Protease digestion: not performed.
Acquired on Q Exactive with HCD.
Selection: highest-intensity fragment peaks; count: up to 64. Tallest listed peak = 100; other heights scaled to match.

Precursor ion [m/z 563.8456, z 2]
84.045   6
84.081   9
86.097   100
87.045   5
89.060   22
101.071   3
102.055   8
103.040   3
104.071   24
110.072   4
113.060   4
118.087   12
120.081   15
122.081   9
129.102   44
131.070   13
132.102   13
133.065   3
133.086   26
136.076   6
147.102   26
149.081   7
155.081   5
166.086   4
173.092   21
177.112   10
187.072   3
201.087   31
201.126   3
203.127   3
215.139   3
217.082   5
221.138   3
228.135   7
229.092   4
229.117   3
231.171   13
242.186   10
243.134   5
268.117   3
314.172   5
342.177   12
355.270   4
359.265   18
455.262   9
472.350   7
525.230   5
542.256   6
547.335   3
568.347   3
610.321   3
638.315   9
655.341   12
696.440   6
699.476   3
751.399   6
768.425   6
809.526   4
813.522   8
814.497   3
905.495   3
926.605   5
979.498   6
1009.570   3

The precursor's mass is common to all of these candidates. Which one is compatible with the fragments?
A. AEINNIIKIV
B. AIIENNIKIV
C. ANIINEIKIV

Answer: A
Count of matched b and y ions: 12 for A, 6 for B and 6 for C.

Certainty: secure, 99%
Assigned peaks: imm E-H2O = 84.045, imm K-NH3 = 84.081, imm L/I = 86.097, imm E = 102.055, y1 = 118.087, a2 = 173.092, b2 = 201.087, int. EI-CO = 215.139, int. IN = 228.135, int. NN = 229.092, y2 = 231.171, int. IK = 242.186, int. EI = 243.134, b3 = 314.172, int. INN = 342.177, int. IIK = 355.270, y3 = 359.265, int. INNI = 455.262, y4 = 472.350, b5-NH3 = 525.230, b5 = 542.256, b6-NH3 = 638.315, b6 = 655.341, y6 = 699.476, b7-NH3 = 751.399, b7 = 768.425, y7 = 813.522, y8 = 926.605